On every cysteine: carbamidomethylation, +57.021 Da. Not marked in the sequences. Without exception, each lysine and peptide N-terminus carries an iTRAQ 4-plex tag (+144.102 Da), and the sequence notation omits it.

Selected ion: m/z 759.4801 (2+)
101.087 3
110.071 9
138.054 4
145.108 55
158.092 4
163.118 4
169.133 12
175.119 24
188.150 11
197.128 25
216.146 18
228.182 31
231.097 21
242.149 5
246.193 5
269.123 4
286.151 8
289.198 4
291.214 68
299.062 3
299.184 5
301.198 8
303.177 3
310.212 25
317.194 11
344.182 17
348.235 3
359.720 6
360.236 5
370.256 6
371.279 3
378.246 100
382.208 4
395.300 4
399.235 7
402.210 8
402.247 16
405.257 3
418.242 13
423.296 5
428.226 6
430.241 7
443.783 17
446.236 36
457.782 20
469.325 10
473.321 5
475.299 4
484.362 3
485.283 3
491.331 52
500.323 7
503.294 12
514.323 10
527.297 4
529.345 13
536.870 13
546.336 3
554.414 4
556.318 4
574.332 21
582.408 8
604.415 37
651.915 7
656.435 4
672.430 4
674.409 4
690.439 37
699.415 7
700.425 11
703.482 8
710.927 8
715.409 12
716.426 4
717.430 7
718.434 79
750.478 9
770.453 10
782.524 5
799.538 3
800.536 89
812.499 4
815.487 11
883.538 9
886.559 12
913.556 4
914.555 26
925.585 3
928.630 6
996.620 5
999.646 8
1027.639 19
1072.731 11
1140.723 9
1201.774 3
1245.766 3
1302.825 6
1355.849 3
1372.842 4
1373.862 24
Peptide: ATEKPVLLSK
Probability correct: 99%
Modified residues: only the fixed ones | Elemental formula: C61[13C]9H124N15[15N]3O18 | Theoretical neutral mass: 1516.9554 Da | Intensity explained: 71% | Specificity: one end was not made by the enzyme
Fragment matches:
mz,ion
378.246,y2
800.536,y6
718.434,b4
291.214,y1
145.108,cleaved tag
491.331,y3
604.415,y4
690.439,a4
446.236,b3
914.555,b6
310.212,PVL internal
197.128,PV internal
231.097,TE internal
457.782,b6^2
1027.639,b7
216.146,b1
402.247,EK internal
536.870,y7^2
418.242,a3
169.133,PV-CO internal
503.294,TEK internal
886.559,a6
815.487,b5
317.194,b2
700.425,b4-H2O
188.150,a1
1072.731,y7
469.325,KPV internal
514.323,b7^2
1140.723,b8
750.478,parent-H2O^2
703.482,y5
582.408,KPVL internal
999.646,a7
651.915,y9^2
428.226,b3-H2O
370.256,KP internal
1302.825,y9
782.524,y6-H2O
360.236,y2-H2O
299.184,b2-H2O
423.296,PVLL internal
473.321,y3-H2O
289.198,a2
485.283,TEK-H2O internal
1201.774,y8

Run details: Sample origin: Mus musculus. Recorded for this sample: material: sperm; itraq mix: Cmtm4 knockout and wild type. Digestion: trypsin. Acquisition instrument: Q Exactive.